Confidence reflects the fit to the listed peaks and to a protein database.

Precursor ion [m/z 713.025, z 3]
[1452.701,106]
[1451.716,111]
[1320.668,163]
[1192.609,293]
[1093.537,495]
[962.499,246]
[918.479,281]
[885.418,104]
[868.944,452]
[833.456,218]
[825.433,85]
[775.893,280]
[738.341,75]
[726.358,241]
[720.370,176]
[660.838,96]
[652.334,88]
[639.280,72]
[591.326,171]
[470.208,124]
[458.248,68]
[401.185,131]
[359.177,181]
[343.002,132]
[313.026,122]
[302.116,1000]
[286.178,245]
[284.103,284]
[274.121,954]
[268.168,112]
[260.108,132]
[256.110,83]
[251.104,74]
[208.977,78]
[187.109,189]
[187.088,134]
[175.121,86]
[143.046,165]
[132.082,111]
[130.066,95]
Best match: DWVSVVMQVMELESNSKR - 99%
Mods: none
Calculated monoisotopic mass: 2136.0344 Da
Backbone bonds with an ion: 13 of 17
From protein: Angiopoietin-related protein 7 (ANGPTL7, O43827)
Neutral mass: 2136.053 Da
Order taken from the database: D1-W2, S14-K17
Peak identities: 302.116 is b2 | 274.121 is a2 | 1093.537 is y9 | 868.944 is y15++ | 1192.609 is y10 | 284.103 is b2-H2O | 918.479 is y16++ | 775.893 is y13++ | 962.499 is y8 | 286.178 is int(VSV) | 726.358 is y12++ | 833.456 is y7 | 187.109 is int(VS) | 359.177 is int(VMQ) | 720.370 is y6 | 591.326 is y5 | 1320.668 is y11 | 260.108 is int(MQ) | 401.185 is b3 | 470.208 is b4-H2O | 268.168 is int(VSV-H2O) | 1451.716 is y12 | 660.838 is y11++ | 175.121 is y1 | 825.433 is y14++ | 458.248 is int(VVMQ)

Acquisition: Sample source (organism): Homo sapiens. enzyme=trypsin. Fragmentation was carried out by HCD.